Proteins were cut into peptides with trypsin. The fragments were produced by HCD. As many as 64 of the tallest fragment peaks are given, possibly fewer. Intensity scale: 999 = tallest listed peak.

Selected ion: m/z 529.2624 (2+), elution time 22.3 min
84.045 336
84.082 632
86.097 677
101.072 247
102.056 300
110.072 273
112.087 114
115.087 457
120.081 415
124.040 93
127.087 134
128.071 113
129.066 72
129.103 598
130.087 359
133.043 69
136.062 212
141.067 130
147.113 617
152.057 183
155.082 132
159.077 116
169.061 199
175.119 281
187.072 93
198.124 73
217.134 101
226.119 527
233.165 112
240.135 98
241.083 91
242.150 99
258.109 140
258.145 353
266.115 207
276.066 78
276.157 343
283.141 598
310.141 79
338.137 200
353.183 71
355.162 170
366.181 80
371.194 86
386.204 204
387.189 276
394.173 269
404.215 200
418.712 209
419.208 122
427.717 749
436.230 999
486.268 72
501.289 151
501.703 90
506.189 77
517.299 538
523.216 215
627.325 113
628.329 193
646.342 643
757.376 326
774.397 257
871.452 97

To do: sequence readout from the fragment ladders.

Neutral precursor mass: 1056.510 Da, from m/z 529.2624 at charge 2+.

The y series is read from the C-terminus and starts from water plus a proton (19.018):
y1 147.113: +128.095 = K
y2 276.157: +129.044 = E
y3 404.215: +128.058 = Q
y4 517.299: +113.084 = L/I
y5 646.342: +129.043 = E
y6 774.397: +128.055 = Q
y7 871.452: +97.055 = P
Final y -> MH+: 186.07 = a gap consistent with W, or A + D, or E + G

These steps get as far as (186.07 Da)PQELQEK, leaving the gaps open. Read L as L or I.

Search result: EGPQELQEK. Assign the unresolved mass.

The gap of 186.07 is EG, calculated 186.064.
The peptide's calculated mass is 1056.509 Da.

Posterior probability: 0.99
Marked peaks: 147.11: y1, 276.16: y2, 404.22: y3, 517.30: y4, 646.34: y5, 774.40: y6, 871.45: y7, 436.23: y7²⁺, 187.07: b2, 129.10: y1-H2O, 130.09: y1-NH3, 258.15: y2-H2O, 386.20: y3-H2O, 387.19: y3-NH3, 628.33: y5-H2O, 757.38: y6-NH3, 427.72: y7-NH3²⁺, 169.06: b2-H2O, 266.12: b3-H2O, 394.17: b4-H2O, 523.22: b5-H2O, 102.06: a1, 159.08: a2, 127.09: internal-GP-CO, 155.08: internal-GP, 198.12: internal-PQ-CO, 226.12: internal-PQ, 242.15: internal-LQ, 258.11: internal-QE, 283.14: internal-GPQ, 353.18: internal-QEL-H2O, 355.16: internal-PQE, 371.19: internal-QEL, 84.05: imm(E-H2O), 84.08: imm(K-NH3), 86.10: imm(L/I), 101.07: imm(Q)